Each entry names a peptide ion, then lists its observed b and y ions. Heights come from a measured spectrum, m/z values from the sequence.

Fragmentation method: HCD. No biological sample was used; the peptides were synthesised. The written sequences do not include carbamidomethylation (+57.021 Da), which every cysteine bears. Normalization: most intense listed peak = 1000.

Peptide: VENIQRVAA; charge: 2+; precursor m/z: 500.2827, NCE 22
161.092:320 (y2+)
229.118:880 (b2+)
260.160:50 (y3+)
343.161:360 (b3+)
370.706:340 (b6++)
386.227:150 (y7++)
416.262:280 (y4+)
420.240:580 (b7++)
450.749:110 (y8++)
455.759:930 (b8++)
544.320:650 (y5+)
584.304:60 (b5+)
657.404:230 (y6+)
740.405:120 (b6+)
771.447:1000 (y7+)
839.473:290 (b7+)
900.490:130 (y8+)
910.510:20 (b8+)

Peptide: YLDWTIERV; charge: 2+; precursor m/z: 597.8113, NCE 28
274.187:40 (y2+)
277.155:220 (b2+)
392.182:210 (b3+)
402.224:10 (y6++)
403.230:70 (y3+)
516.314:150 (y4+)
539.272:10 (b8++)
578.261:20 (b4+)
617.362:370 (y5+)
679.309:10 (b5+)
803.441:320 (y6+)
918.468:1000 (y7+)
1031.552:110 (y8+)

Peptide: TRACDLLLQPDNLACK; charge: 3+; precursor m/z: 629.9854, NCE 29
147.113:60 (y1+)
302.629:20 (b5++)
307.143:100 (y2+)
359.171:70 (b6++)
378.181:80 (y3+)
409.197:290 (y7++)
415.713:90 (b7++)
489.224:10 (b4+)
491.265:30 (y4+)
604.251:170 (b5+)
605.308:70 (y5+)
717.335:440 (b6+)
720.334:60 (y6+)
817.387:1000 (y7+)
830.419:860 (b7+)
943.503:280 (b8+)
945.446:80 (y8+)
1058.530:70 (y9+)
1071.562:140 (b9+)

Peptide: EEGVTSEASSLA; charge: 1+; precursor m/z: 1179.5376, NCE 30
259.092:447 (b2+)
316.114:842 (b3+)
415.182:447 (b4+)
516.230:579 (b5+)
603.262:447 (b6+)
732.305:579 (b7+)
803.342:1000 (b8+)

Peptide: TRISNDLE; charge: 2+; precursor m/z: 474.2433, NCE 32
148.060:220 (y1+)
258.156:40 (b2+)
261.145:30 (y2+)
344.175:30 (b6++)
371.240:20 (b3+)
458.272:20 (b4+)
572.315:70 (b5+)
687.342:1000 (b6+)
800.426:100 (b7+)

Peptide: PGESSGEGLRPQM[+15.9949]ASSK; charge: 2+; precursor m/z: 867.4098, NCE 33
147.113:125 (y1+)
155.081:375 (b2+)
234.145:375 (y2+)
284.124:875 (b3+)
321.177:625 (y3+)
371.156:375 (b4+)
392.214:375 (y4+)
644.252:375 (b7+)
682.335:250 (y13++)
707.325:125 (b14++)
725.851:500 (y14++)
750.841:375 (b15++)
764.361:500 (y7+)
790.373:375 (y15++)
794.357:250 (b16++)
814.358:250 (b9+)
818.883:750 (y16++)
920.462:250 (y8+)
970.459:1000 (b10+)
1090.567:500 (y10+)
1195.570:375 (b12+)
1276.631:375 (y12+)
1363.663:250 (y13+)

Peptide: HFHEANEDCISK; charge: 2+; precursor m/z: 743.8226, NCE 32
147.113:110 (y1+)
234.145:370 (y2+)
285.135:1000 (b2+)
347.229:40 (y3+)
368.662:20 (b6++)
422.194:70 (b3+)
433.183:30 (b7++)
490.696:170 (b8++)
507.260:180 (y4+)
551.236:90 (b4+)
570.712:180 (b9++)
601.759:310 (y10++)
622.286:130 (y5+)
670.770:40 (b11++)
675.293:190 (y11++)
736.316:60 (b6+)
751.329:50 (y6+)
865.372:180 (y7+)
936.409:320 (y8+)
980.386:190 (b8+)
1065.452:340 (y9+)
1140.416:170 (b9+)
1202.511:760 (y10+)
1253.500:80 (b10+)
1349.579:110 (y11+)